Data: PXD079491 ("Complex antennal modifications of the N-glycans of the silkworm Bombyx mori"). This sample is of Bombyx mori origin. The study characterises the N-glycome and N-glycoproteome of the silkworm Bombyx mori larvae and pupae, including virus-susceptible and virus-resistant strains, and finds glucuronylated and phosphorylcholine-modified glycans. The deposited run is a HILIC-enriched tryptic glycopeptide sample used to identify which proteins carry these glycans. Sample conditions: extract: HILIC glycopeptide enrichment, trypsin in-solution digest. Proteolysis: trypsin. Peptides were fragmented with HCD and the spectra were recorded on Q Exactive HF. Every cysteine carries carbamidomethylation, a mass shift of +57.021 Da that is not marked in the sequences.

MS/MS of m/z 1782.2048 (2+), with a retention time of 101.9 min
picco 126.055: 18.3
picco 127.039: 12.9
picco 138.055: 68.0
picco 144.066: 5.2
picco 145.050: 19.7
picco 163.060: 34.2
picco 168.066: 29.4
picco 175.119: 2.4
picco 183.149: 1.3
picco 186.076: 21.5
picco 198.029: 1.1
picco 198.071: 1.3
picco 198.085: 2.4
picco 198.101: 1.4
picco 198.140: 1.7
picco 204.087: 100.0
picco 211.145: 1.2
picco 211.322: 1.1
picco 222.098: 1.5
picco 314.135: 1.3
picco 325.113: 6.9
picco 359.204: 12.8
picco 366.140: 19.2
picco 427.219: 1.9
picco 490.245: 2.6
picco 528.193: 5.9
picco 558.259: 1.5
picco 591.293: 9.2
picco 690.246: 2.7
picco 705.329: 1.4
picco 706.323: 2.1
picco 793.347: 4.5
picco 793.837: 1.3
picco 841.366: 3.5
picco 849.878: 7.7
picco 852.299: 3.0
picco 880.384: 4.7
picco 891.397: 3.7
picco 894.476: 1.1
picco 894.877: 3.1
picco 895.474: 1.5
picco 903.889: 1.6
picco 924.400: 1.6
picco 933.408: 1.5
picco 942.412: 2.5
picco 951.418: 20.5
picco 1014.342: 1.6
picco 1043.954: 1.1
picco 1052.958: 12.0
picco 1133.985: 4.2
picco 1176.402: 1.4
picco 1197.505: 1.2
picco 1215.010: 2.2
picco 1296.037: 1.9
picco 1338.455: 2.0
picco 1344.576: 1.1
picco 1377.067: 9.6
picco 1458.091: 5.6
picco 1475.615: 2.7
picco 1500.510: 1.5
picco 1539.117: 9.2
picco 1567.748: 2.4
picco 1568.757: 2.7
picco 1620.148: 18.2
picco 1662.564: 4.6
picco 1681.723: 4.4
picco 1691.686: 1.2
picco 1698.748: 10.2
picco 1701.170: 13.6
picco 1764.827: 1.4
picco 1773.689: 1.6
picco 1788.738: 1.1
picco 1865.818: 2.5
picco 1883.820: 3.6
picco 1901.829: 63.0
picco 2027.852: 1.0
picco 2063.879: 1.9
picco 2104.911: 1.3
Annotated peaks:
175.119 y1 +R
359.204 y3 +PS
490.245 y4 +M
591.293 y5 +T
706.323 y6 +D
793.347 y7 +S
880.384 y8 +S
211.145 b2 +IP
427.219 b4 +TD
558.259 b5 +M
705.329 b6 +F
183.149 a2
138.055 ox HexNAc fragment
144.066 ox HexNAc fragment
168.066 ox HexNAc-2H2O
186.076 ox HexNAc-H2O
204.087 ox HexNAc
366.140 ox HexHexNAc
528.193 ox Hex2HexNAc
849.878 Y0++
951.418 Y1++
1052.958 Y2++
1133.985 Y3++
1215.010 Y4++
1296.037 Y5++
1698.748 Y0
1901.829 Y1
2104.911 Y2
314.135 PTD internal
Match: IPTDMFN[+1864.6342]SSDTMPSR
How sure: probable, 90%
Elemental formula: C140H227N21O81S2
Mass error: +6.2 ppm
Matched intensity: 65%
Bonds covered: 11 of 14
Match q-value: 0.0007